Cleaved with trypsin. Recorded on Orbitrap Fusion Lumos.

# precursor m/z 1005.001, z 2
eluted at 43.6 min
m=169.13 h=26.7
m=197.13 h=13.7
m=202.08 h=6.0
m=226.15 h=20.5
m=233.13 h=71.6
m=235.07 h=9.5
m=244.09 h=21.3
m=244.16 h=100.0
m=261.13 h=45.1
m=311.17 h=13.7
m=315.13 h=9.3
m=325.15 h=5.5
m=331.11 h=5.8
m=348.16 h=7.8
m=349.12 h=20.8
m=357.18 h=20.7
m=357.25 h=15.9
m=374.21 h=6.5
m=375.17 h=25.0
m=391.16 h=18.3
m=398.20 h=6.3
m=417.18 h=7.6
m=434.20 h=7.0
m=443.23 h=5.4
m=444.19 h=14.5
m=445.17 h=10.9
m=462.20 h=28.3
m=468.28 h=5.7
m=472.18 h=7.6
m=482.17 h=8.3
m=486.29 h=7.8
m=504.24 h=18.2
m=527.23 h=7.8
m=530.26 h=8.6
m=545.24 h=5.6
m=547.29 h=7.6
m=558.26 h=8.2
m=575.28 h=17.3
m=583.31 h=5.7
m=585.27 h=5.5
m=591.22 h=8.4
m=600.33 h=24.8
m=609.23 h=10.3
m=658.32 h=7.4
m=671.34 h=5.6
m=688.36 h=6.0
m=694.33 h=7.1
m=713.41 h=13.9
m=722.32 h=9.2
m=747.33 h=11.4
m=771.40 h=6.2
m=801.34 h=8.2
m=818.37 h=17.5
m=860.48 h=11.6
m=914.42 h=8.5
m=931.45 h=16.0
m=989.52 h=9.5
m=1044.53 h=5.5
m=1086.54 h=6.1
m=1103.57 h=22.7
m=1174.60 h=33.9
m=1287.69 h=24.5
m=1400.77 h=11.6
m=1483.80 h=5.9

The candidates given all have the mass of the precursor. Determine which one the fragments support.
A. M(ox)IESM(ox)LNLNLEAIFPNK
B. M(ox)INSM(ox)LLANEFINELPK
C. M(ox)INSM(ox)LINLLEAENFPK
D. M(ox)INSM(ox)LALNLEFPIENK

Pick B, M(ox)INSM(ox)LLANEFINELPK.

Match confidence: secure
Fragment assignments:
197.13: b2-64
202.08: int(NS)
226.15: y2-18
233.13: a2
235.07: int(SM(ox))
244.09: int(NE)
244.16: y2
261.13: b2
311.17: b3-64
315.13: int(ANE)
331.11: int(NSM(ox)-18)
348.16: int(SM(ox)L)
349.12: int(NSM(ox))
357.18: int(INE)
357.25: y3
374.21: int(M(ox)LL)
375.17: b3
391.16: int(NEF)
398.20: b4-64
434.20: a4
444.19: b4-18
445.17: b4-17
462.20: b4
468.28: y4-18
486.29: y4
504.24: int(NEFI)
545.24: b5-64
583.31: y5-17
591.22: b5-18
600.33: y5
609.23: b5
658.32: b6-64
694.33: a6
713.41: y6
722.32: b6
771.40: b7-64
860.48: y7
989.52: y8
1086.54: y9-17
1103.57: y9
1174.60: y10
1287.69: y11
1400.77: y12
1483.80: y13-64